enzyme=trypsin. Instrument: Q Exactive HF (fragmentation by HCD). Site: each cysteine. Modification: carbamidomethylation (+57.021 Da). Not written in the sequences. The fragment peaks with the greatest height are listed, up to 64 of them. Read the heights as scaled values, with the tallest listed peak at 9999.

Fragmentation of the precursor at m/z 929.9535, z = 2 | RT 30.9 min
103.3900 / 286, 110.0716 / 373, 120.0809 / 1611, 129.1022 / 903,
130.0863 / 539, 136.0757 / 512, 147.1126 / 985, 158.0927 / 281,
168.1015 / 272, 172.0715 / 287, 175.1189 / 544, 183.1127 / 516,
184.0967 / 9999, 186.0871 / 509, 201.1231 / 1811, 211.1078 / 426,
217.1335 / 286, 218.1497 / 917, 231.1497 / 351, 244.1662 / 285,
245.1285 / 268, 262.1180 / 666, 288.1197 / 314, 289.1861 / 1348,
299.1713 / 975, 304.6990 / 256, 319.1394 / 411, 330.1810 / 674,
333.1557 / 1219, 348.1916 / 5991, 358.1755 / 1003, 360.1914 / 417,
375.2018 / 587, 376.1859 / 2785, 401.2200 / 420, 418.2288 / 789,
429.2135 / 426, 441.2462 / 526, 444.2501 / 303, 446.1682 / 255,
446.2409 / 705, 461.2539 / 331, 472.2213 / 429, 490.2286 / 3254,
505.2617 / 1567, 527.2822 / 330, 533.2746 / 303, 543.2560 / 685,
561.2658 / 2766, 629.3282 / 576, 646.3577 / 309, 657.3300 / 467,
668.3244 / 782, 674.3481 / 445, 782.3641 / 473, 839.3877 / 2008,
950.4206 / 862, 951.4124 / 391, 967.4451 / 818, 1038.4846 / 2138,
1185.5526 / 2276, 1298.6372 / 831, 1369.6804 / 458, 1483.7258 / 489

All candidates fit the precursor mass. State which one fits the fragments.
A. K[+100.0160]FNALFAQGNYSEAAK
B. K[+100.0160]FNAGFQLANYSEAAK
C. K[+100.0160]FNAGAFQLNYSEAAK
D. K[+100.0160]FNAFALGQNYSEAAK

Option A, K[+100.0160]FNALFAQGNYSEAAK. Ion types: b and y; matched: 18 for A, 13 for B, 13 for C and 14 for D.

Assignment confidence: secure
Assigned peaks: {"120.0809": "F immonium", "129.1022": "y1-H2O", "130.0863": "y1-NH3", "136.0757": "Y immonium", "147.1126": "y1", "158.0927": "internal NA-CO", "172.0715": "internal GN", "186.0871": "internal NA", "201.1231": "a1", "218.1497": "y2", "262.1180": "internal FN", "288.1197": "internal SEA", "289.1861": "y3", "299.1713": "internal NAL", "333.1557": "internal FNA", "348.1916": "a2", "358.1755": "b2-H2O", "376.1859": "b2", "418.2288": "y4", "446.2409": "internal FNAL", "472.2213": "b3-H2O", "490.2286": "b3", "505.2617": "y5", "533.2746": "a4", "543.2560": "b4-H2O", "561.2658": "b4", "646.3577": "a5", "657.3300": "b5-NH3", "668.3244": "y6", "674.3481": "b5", "782.3641": "y7", "839.3877": "y8", "950.4206": "y9-NH3", "967.4451": "y9", "1038.4846": "y10", "1185.5526": "y11", "1298.6372": "y12", "1369.6804": "y13", "1483.7258": "y14"}